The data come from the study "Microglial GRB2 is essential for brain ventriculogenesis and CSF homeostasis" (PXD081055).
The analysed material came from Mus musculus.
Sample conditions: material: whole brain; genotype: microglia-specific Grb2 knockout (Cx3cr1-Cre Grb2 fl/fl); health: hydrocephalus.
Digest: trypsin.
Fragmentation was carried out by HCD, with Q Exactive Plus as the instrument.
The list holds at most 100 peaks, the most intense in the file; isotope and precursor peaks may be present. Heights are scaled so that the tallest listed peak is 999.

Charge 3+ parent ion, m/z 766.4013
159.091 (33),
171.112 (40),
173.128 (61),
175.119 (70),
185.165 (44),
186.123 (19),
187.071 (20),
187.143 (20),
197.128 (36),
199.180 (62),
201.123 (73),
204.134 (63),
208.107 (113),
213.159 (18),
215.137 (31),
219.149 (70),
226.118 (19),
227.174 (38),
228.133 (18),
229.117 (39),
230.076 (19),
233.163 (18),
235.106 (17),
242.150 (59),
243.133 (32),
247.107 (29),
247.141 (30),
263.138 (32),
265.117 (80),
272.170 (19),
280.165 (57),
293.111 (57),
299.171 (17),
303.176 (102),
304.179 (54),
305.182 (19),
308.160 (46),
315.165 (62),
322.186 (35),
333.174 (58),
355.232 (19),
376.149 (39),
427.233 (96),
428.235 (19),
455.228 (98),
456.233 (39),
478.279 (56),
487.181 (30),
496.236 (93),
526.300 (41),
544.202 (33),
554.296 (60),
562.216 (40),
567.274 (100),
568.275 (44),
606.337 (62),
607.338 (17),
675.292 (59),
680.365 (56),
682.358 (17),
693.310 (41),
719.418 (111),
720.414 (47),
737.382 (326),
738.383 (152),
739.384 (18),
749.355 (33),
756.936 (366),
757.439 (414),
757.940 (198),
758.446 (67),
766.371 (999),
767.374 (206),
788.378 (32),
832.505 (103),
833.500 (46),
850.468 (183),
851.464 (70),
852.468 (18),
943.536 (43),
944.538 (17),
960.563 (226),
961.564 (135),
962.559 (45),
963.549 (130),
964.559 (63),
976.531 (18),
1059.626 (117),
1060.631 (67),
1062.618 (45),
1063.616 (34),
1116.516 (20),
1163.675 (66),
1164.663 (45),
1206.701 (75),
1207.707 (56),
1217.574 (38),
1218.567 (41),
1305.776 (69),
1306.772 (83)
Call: EYTEGLLDNVTVLIGIAYEGK 0.99
Calculated mass: 2296.1838 Da; Error: -0.8 ppm; Intensity explained: 28%; Cleavages seen: 12 of 20; Protein: 3'(2'),5'-bisphosphate nucleotidase 1 (Bpnt1, Q9Z0S1); Species: Mus musculus; Neutral mass: 2296.182 Da; Order not fixed by the main ion series: E1-Y2, T3-L6, L7-V10, G20-K21
Peaks accounted for: 186.12 = y2-H2O, 204.13 = y2, 242.15 = int GIA, 265.12 = a2, 293.11 = b2, 315.17 = y3-H2O, 333.17 = y3, 355.23 = int IGIA, 376.15 = b3-H2O, 496.24 = y4, 562.22 = b5-H2O, 567.27 = y5, 568.28 = y5 M+1, 675.29 = b6-H2O, 680.37 = y6, 693.31 = b6, 737.38 = y7, 738.38 = y7 M+1, 739.38 = y7 M+2, 788.38 = b7-H2O, 850.47 = y8, 851.46 = y8 M+1, 852.47 = y8 M+2, 963.55 = y9, 964.56 = y9 M+1, 1062.62 = y10, 1063.62 = y10 M+1, 1116.52 = b10-H2O, 1163.68 = y11, 1217.57 = b11-H2O, 1218.57 = b11-NH3